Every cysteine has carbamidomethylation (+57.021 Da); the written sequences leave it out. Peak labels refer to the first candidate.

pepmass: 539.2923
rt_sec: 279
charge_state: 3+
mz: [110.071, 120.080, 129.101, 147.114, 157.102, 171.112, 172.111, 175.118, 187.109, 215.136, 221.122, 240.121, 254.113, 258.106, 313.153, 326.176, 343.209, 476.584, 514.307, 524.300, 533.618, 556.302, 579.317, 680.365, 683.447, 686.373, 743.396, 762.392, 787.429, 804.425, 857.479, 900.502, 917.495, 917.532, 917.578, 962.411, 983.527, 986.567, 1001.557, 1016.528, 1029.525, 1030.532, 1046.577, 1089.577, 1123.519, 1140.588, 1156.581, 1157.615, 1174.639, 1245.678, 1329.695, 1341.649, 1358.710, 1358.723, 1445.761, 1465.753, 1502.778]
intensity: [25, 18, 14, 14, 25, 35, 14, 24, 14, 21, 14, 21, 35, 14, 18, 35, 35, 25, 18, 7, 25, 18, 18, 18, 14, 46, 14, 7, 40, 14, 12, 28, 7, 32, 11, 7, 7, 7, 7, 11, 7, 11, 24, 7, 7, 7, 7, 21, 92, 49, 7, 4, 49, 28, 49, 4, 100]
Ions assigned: 120.080 -> imm. F; 171.112 -> b2; 172.111 -> y3^2+; 175.118 -> y1; 313.153 -> P(+15.99)AQ internal; 326.176 -> y3-17; 343.209 -> y3; 533.618 -> precursor-17^3+; 579.317 -> y10-17^2+; 686.373 -> y6-17; 787.429 -> y7-17; 900.502 -> y8-17; 917.532 -> y8; 1046.577 -> y9; 1157.615 -> y10-17; 1174.639 -> y10; 1245.678 -> y11; 1358.723 -> y12; 1445.761 -> y13; 1502.778 -> y14
Interpretation: LGSP(+15.99)AQELTFGRPAR
ID confidence: highly likely, 85%
Alternative assignments: something unlisted, less likely, 15%
Theoretical neutral mass: 1614.8478 Da
Share of listed intensity explained: 59%
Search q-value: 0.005
Stretches of unproven order: L8-R12, P13-A14

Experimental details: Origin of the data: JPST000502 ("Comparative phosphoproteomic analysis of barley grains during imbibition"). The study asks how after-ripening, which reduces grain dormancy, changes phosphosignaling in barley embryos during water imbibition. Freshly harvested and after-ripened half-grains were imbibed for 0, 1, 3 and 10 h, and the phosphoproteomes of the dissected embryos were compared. Conditions of this sample: organism: Hordeum vulgare; strain: Golden Promise; material: embryo; extract: phosphopeptide enrichment (HAMMOC, titania). Digestion: trypsin. The mass spectrometer used for acquisition was TripleTOF 5600.